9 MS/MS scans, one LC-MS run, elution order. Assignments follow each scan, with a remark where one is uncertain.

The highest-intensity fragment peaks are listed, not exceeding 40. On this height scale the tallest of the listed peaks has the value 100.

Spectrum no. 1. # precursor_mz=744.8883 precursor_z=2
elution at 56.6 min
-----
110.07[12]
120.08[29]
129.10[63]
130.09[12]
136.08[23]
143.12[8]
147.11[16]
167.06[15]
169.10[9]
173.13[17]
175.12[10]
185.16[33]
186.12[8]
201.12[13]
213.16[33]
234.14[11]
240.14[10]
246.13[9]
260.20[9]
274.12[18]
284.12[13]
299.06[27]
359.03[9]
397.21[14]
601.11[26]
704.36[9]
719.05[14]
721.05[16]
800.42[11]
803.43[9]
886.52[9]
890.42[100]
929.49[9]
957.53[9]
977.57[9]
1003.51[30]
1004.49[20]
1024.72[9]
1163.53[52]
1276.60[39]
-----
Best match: VILC[Carbamidomethyl]IGETLE[Carbamidomethyl]ER
Match probability: 35%
Close rivals: VILC[Carbamidomethyl]IGETLEE[Carbamidomethyl]R, 35%
The fragments leave the site open.
Measured neutral mass: 1487.762 Da
Fragment matches (top candidate):
y1	175.12
a2	185.16
b2	213.16
y5	704.36
y7	890.42
y8	1003.51
y9	1163.53
y10	1276.60

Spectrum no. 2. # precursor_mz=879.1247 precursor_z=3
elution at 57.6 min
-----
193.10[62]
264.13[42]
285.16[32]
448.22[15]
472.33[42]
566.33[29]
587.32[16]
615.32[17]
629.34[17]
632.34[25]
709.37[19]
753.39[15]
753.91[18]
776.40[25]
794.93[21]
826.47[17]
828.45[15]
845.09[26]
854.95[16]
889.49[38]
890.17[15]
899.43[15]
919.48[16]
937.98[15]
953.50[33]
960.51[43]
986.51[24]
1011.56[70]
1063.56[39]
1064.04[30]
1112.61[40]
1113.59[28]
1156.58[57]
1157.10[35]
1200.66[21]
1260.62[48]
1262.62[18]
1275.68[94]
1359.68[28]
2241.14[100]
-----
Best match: LREETFIANEGVYTGQFIYAGKK isolated at M+1
Match probability: 90%
Close rivals: n/a
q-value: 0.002 | Protein's organism: Candida albicans | Measured neutral mass: 2634.352 Da (M+1 peak)
Fragment matches:
y5	566.33
b5	629.34
b6	776.40
b7	889.49
b8	960.51
y9	1011.56
y10	1112.61
b11	1260.62
y11	1275.68
b12	1359.68

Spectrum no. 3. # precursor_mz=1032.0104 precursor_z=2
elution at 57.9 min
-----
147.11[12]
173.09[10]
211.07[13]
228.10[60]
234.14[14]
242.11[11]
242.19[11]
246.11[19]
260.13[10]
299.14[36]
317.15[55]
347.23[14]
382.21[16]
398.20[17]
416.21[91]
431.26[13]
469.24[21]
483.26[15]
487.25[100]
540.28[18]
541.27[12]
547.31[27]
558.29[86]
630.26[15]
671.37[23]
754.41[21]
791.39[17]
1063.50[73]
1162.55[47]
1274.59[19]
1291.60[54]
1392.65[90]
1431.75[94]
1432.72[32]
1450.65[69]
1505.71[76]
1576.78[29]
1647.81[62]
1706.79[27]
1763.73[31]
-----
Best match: [Carbamidomethyl]-TSAVAALTEVNSADEAELSK
Match probability: 25%
Close rivals: n/a
Measured neutral mass: 2062.006 Da
Fragment matches:
y1	147.11
b2-H2O	228.10
y2	234.14
b2	246.11
b3-H2O	299.14
b3	317.15
y3	347.23
b4-H2O	398.20
b4	416.21
b5-H2O	469.24
b5	487.25
b6-H2O	540.28
y5	547.31
b6	558.29
b7	671.37
b8-H2O	754.41
y7	791.39
y10	1063.50
y11	1162.55
y12-NH3	1274.59
y12	1291.60
y13	1392.65
y15	1576.78
y16	1647.81

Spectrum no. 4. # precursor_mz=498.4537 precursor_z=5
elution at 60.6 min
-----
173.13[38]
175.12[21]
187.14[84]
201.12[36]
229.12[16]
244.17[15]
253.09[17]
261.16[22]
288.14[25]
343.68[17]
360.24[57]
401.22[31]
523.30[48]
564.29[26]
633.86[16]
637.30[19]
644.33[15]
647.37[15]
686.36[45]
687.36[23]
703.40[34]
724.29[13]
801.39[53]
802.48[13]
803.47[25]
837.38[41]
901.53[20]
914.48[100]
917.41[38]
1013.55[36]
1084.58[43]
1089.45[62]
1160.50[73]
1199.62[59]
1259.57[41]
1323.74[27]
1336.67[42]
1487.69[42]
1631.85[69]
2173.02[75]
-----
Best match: VTIGN[Deamidated]AHDDLIHDAVLDYYGKR isolated at M+2
Match probability: 90%
Close rivals: n/a
Protein's organism: Candida albicans | Measured neutral mass: 2487.232 Da (M+2 peak)
Fragment matches:
a2	173.13
y1	175.12
b2	201.12
int(DL)	229.12
int(HD)	253.09
y5++	343.68
y3	360.24
y4	523.30
b12++	644.33
y5	686.36
y6	801.39
y7	914.48
y8	1013.55
y9	1084.58
y10	1199.62
y11	1336.67
y19	2173.02

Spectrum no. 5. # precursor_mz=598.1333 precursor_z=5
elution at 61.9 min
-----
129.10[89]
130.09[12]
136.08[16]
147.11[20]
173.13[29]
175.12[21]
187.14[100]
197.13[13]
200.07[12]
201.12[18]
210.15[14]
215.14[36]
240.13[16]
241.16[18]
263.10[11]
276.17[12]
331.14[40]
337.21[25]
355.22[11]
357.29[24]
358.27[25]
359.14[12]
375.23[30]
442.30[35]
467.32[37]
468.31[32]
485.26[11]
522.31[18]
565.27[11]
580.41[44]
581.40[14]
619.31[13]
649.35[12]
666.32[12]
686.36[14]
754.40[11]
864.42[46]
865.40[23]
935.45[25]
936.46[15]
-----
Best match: TLTIIKDDITLSTPLHM[Oxidation]AAAN[Deamidated]GHLPVVK
Match probability: 30%
Close rivals: TLTIIKDDITLSTPLHM[Oxidation]AAANGHLPVVK isolated at M+1, 15%
A deamidated peptide is hard to tell from a heavier isotope of the unmodified one.
Measured neutral mass: 2985.630 Da
Fragment matches (top candidate):
y1-H2O	129.10
y1-NH3	130.09
y1	147.11
y3++	173.13
a2	187.14
b2-H2O	197.13
b2	215.14
y7++	375.23
y4	442.30

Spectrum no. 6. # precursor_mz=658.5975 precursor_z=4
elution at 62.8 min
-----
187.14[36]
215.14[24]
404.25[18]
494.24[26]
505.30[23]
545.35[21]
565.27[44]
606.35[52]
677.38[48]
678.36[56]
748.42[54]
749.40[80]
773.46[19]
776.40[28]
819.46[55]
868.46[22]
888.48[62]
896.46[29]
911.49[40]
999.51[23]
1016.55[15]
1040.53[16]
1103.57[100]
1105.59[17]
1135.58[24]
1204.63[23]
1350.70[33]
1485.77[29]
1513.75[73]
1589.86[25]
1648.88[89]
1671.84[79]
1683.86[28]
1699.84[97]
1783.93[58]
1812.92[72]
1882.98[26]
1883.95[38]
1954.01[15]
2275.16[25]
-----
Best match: [Carbamidomethyl]-AEVHALAFSPNRYWLAAATTSGIK
Match probability: 65%
Close rivals: AEVH[Carbamidomethyl]ALAFSPNRYWLAAATTSGIK, 5%
The fragments leave the site open.
Measured neutral mass: 2630.361 Da
Fragment matches (top candidate):
y4	404.25
b4	494.24
y5	505.30
b5	565.27
y6	606.35
y7	677.38
y8	748.42
y9	819.46
y16++	868.46
b8	896.46
b12	1350.70
b13	1513.75
y15	1648.88
a14	1671.84
b14	1699.84
b15	1812.92
y17	1882.98
b16	1883.95
y18	1954.01

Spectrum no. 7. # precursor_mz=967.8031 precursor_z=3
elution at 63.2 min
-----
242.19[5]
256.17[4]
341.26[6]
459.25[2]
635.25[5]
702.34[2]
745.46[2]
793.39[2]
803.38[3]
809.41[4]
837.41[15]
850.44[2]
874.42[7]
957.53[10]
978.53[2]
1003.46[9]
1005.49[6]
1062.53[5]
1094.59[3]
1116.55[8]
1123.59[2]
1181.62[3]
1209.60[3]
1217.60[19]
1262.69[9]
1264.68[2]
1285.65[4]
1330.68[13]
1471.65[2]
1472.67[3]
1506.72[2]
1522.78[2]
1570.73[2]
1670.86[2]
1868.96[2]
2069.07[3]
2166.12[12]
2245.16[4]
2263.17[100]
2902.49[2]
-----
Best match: VRTDTTYPAGFM[Oxidation]DVITLEATNEHFR isolated at M+1
Match probability: 99%
Close rivals: n/a
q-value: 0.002 | Measured neutral mass: 2900.387 Da (M+1 peak)
Fragment matches:
y3	459.25
int(PAGFM[Oxidation]D)	635.25
y5	702.34
y6	803.38
a7	809.41
b7	837.41
y7	874.42
y8	1003.46
b9	1005.49
b10	1062.53
y9	1116.55
b11	1209.60
y10	1217.60
y11	1330.68
b13	1471.65
b14-CH4SO	1506.72
b14	1570.73

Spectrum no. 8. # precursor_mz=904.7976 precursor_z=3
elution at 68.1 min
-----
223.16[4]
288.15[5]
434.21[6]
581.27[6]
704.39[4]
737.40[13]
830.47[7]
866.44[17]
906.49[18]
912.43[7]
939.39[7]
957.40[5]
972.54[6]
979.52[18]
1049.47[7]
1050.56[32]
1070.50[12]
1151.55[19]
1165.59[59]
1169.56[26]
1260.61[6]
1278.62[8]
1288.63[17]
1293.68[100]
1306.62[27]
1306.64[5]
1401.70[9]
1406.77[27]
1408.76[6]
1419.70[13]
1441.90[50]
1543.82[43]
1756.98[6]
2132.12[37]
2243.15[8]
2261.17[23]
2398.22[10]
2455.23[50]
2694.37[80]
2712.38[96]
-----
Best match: EKH[Carbamidomethyl]EGGFDLVHIKDALENTFVTR
Match probability: 30%
Close rivals: E[Carbamidomethyl]KHEGGFDLVHIKDALENTFVTR, 20%; EK[Carbamidomethyl]HEGGFDLVHIKDALENTFVTR, 15%; [Carbamidomethyl]-EKHEGGFDLVHIKDALENTFVTR, 5%
The fragments leave the site open.
Measured neutral mass: 2711.371 Da
Fragment matches (top candidate):
b3-H2O	434.21
b4	581.27
y6	737.40
y7	866.44
b8-H2O	939.39
b8	957.40
y8	979.52
y9	1050.56
b9	1070.50
b10-H2O	1151.55
y10	1165.59
b10	1169.56
a11	1278.62
y11	1293.68
b11	1306.62
b12-H2O	1401.70
y12	1406.77
b12	1419.70
y13	1543.82
y19	2132.12
y20-H2O	2243.15
y20	2261.17
y21	2455.23
parent	2712.38

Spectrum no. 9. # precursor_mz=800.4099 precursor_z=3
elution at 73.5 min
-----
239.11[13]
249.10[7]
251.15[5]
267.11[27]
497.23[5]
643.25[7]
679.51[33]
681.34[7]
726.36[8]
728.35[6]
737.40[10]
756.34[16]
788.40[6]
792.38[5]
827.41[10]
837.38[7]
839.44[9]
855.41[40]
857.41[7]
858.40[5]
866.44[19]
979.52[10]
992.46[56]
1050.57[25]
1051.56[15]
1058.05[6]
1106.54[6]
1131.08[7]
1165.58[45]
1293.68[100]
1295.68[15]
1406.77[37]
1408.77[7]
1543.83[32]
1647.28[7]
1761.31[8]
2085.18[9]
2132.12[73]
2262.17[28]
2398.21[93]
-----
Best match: HEGGFDLVHIKDALENTFVTR isolated at M+1
Match probability: 99%
Close rivals: n/a
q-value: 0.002 | Measured neutral mass: 2398.208 Da (M+1 peak)
Fragment matches:
a2	239.11
b2-H2O	249.10
int(HI)	251.15
b2	267.11
b6	643.25
y6	737.40
b7	756.34
a8	827.41
b8-H2O	837.38
b8	855.41
y7	866.44
y8	979.52
b9	992.46
y9	1050.57
y19-NH3++	1058.05
y20++	1131.08
y10	1165.58
y11	1293.68
y12	1406.77
y13	1543.83
y19	2132.12

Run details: The sample comes from Candida albicans. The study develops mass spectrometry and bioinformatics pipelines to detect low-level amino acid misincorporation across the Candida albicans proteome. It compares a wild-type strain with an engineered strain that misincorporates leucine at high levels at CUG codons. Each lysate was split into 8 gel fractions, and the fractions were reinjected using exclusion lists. Protease: trypsin. Measured on Q Exactive.